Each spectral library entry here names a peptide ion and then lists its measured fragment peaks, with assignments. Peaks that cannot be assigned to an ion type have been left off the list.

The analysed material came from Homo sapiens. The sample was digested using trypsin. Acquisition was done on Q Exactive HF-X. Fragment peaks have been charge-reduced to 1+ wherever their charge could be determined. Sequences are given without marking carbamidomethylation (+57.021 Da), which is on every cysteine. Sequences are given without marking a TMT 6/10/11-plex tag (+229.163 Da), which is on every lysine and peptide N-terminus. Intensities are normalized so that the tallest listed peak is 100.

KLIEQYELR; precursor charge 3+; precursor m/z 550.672
101.071 6 Imm-Q
102.055 15 Imm-E
112.087 7 Imm-R-NH3
136.076 38 Imm-Y
158.093 21 y_1-NH3+
175.120 73 y_1+
230.171 100 whole tag
271.176 13 y_2-NH3+
288.204 76 y_2+
407.303 11 b_3++
471.824 27 b_4++
559.435 35 a_1+
580.311 6 y_4+
587.430 40 b_1+
672.519 36 a_2+
700.514 42 b_2+
708.370 7 y_5+
785.604 23 a_3+
837.412 7 y_6+
1042.705 34 a_5+
1070.701 92 b_5+
Conf.: very strong, 99%

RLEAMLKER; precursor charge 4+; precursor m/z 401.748
102.055 30 Imm-E
104.053 28 Imm-M
112.087 20 Imm-R-NH3
158.093 15 y_1-NH3+
175.119 100 y_1+
193.640 28 b_1++
230.171 93 whole tag
304.162 8 y_2+
415.742 18 b_5++
453.276 18 y_5++
482.329 33 b_2-NH3+
488.795 25 y_6++
600.405 38 a_3+
611.373 30 b_3-NH3+
628.399 51 b_3+
661.422 19 y_3+
671.442 21 a_4+
682.410 28 b_4-NH3+
699.436 30 b_4+
774.505 47 y_4+
830.477 9 b_5+
1087.616 25 y_7-H2O+
Conf.: very strong, 99%

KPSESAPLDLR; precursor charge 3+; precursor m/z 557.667
112.087 5 Imm-R-NH3
158.093 8 y_1-NH3+
175.119 37 y_1+
230.171 80 whole tag
271.177 7 y_2-NH3+
288.204 100 y_2+
326.172 14 PLD internal
450.782 6 b_4++
451.284 6 b_4++ 13C
494.298 8 b_5++
559.435 27 a_1+
587.429 18 b_1+
613.368 4 y_5+
771.513 6 b_3+
1030.631 18 a_6+
1058.626 27 b_6+
1155.679 4 b_7+
Conf.: very strong, 99%